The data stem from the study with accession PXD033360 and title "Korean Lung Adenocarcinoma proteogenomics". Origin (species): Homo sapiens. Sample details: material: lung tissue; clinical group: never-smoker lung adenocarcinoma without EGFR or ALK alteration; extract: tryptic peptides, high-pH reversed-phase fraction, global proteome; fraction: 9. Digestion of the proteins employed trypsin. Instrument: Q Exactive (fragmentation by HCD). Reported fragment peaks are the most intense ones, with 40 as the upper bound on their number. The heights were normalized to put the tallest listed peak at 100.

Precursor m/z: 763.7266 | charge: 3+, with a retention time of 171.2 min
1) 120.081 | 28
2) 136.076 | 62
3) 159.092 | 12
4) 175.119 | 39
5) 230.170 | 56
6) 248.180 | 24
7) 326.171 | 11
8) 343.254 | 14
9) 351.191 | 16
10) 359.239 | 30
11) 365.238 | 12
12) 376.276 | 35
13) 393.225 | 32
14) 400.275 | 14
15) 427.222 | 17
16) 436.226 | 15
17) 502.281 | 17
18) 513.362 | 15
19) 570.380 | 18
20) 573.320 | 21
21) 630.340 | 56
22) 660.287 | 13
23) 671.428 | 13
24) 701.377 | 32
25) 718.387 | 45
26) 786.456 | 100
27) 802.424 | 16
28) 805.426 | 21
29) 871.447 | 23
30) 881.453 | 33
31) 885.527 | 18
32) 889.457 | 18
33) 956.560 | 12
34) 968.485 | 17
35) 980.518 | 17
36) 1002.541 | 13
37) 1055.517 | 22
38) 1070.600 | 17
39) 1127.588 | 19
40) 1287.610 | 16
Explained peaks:
y1 +R 175.12
y3 +FA 393.23
y6 +PLD 718.39
y7 +Y 881.45
y8 +V 980.52
y9 +F 1127.59
y10 +C[Carbamidomethyl] 1287.61
b4 502.28
b5 +A 573.32
b6 +G 630.34
b7 +A 701.38
b8 +T 802.42
b9 +S 889.46
b10 +L 1002.54
b9-H2O 871.45
int PLD 326.17
immonium F 120.08
immonium Y 136.08
cleaved tag 230.17
Match: [TMT6plex]-SGGAAGATSLC[Carbamidomethyl]FVYPLDFAR
Confidence: 0.90
Close rivals: none close
PTMs: a TMT 6/10/11-plex tag on the N-terminus and carbamidomethylation on C11
Matched intensity: 55%
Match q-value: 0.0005
Observed mass: 2288.158 Da
Residues the ladder does not order: S1-A4, P15-D17, F18-A19